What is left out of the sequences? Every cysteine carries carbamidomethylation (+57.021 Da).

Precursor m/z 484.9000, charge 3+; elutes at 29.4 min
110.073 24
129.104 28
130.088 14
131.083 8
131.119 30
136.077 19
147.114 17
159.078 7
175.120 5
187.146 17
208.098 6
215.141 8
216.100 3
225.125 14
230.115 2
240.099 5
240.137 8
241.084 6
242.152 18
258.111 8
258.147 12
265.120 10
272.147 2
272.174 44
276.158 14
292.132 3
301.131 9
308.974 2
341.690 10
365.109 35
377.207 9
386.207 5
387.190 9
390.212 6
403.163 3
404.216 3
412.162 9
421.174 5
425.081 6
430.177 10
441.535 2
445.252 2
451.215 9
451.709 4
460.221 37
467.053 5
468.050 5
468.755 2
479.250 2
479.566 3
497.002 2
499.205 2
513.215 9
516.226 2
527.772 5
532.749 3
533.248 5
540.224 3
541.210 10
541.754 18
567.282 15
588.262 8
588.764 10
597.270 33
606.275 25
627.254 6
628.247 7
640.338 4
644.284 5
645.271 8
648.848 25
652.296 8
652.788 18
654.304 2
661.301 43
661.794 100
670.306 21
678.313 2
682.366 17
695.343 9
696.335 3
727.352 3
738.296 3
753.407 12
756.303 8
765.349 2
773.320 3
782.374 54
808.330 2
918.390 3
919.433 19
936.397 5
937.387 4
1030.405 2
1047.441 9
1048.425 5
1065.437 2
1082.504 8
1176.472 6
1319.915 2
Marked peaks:
  110.073 imm H
  129.104 y1-18
  130.088 y1-17
  136.077 imm Y
  147.114 y1
  216.100 int. SQ
  225.125 b2-17
  230.115 int. QE-28
  240.099 int. QE-18
  242.152 b2
  258.111 int. QE
  258.147 y2-18
  276.158 y2
  292.132 int. QY
  301.131 int. YH
  386.207 y3-18
  387.190 y3-17
  403.163 int. QEY-18
  404.216 y3
  412.162 int. EYH-18
  421.174 int. QEY
  430.177 int. EYH
  451.215 y7-18^2
  451.709 y7-17^2
  460.221 y7^2
  516.226 int. YHSQ
  532.749 y8-18^2
  541.754 y8^2
  567.282 y4
  597.270 y9-18^2
  606.275 y9^2
  661.301 y10-18^2
  661.794 y10-17^2
  670.306 y10^2
  678.313 y5-17
  695.343 y5
  765.349 y6-17
  782.374 y6
  919.433 y7
  1082.504 y8
Peptide: LQEYHSQYQEK, 99%
Chemical formula: C64H93N17O22; Mass error: +6.9 ppm; Share of listed intensity explained: 58%; Cleavages seen: 10 of 10; From protein: Phosphatidylinositol 3-kinase regulatory subunit gamma (PIK3R3, Q92569); Residues the ladder does not order: none

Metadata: organism=Homo sapiens. The enzyme used for digestion was trypsin. These are HCD spectra.